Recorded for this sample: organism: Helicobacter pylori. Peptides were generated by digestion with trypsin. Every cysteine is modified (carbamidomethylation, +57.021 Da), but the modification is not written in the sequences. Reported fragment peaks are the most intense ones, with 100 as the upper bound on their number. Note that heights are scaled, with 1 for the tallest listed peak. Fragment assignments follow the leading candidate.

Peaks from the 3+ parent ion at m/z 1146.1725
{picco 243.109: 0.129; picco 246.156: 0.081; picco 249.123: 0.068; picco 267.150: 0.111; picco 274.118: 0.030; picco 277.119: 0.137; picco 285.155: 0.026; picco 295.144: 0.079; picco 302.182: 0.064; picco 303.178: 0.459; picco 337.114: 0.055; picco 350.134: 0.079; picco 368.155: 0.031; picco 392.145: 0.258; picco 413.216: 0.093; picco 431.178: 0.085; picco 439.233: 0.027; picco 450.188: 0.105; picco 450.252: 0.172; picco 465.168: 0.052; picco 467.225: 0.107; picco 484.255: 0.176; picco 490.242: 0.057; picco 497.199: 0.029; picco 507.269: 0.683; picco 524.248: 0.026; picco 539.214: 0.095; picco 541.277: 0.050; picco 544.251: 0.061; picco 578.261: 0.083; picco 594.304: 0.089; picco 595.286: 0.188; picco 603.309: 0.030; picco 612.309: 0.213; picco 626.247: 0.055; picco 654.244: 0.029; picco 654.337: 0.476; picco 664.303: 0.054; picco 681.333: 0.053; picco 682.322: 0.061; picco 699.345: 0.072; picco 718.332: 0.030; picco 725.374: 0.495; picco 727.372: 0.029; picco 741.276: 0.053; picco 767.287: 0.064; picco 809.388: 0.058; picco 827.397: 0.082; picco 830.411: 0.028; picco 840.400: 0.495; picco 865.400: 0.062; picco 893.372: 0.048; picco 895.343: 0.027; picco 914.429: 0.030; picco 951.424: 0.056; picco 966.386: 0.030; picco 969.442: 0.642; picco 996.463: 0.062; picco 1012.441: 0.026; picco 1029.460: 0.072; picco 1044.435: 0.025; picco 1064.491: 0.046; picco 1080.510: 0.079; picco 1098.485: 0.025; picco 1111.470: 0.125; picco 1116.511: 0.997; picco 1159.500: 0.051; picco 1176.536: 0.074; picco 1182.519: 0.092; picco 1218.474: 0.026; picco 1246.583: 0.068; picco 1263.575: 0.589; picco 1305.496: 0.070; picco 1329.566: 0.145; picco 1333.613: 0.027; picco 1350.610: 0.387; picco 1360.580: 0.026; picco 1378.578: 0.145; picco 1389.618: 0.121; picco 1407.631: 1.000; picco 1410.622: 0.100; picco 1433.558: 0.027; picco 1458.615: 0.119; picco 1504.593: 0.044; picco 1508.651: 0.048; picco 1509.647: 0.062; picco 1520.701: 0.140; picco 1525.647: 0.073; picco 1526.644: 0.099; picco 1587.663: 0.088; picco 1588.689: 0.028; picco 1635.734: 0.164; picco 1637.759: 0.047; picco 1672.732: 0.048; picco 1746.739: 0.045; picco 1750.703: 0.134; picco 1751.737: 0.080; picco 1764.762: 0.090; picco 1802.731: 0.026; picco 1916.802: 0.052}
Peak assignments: 246.16 (y2 +AR), 303.18 (y3 +G), 450.25 (y4 +F), 507.27 (y5 +G), 654.34 (y6 +F), 725.37 (y7 +A), 840.40 (y8 +D), 969.44 (y9 +E), 1116.51 (y10 +F), 1350.61 (y12 +SF), 1407.63 (y13 +G), 1520.70 (y14 +L), 1635.73 (y15 +D), 1764.76 (y16 +E), 285.16 (b3 +GLN), 413.22 (b4 +Q), 484.26 (b5 +A), 541.28 (b6 +G), 612.31 (b7 +A), 699.35 (b8 +S), 827.40 (b9 +Q), 914.43 (b10 +S), 1029.46 (b11 +D), 1176.54 (b12 +F), 1263.58 (b13 +S), 1378.58 (b14 +D), 1525.65 (b15 +F), 1672.73 (b16 +F), 1916.80 (b18 +ED), 490.24 (y5-17), 951.42 (y9-18), 1098.49 (y10-18), 1389.62 (y13-18), 267.15 (b3-18), 467.23 (b5-17), 524.25 (b6-17), 594.30 (b7-18), 595.29 (b7-17), 681.33 (b8-18), 682.32 (b8-17), 809.39 (b9-18), 1012.44 (b11-17), 1159.50 (b12-17), 1360.58 (b14-18), 1508.65 (b15-17), 243.11 (int. NQ), 249.12 (int. FE-28), 277.12 (int. FE), 295.14 (int. FF), 350.13 (int. SDF), 392.15 (int. FED), 539.21 (int. DFFE), 1509.65 (b15-17+i), 1526.64 (b15+i)
Rank 1: GLNQAGASQSDFSDFFEDLGSFFEDAFGFGAR (very strong)
Mods: none
Formula: C155H210N38O52
Calculated mass: 3435.4956 Da
Share of listed intensity explained: 79%
Bond coverage: 27 of 31
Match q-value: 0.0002
Residues the ladder does not order: G1-N3, S21-F22, A31-R32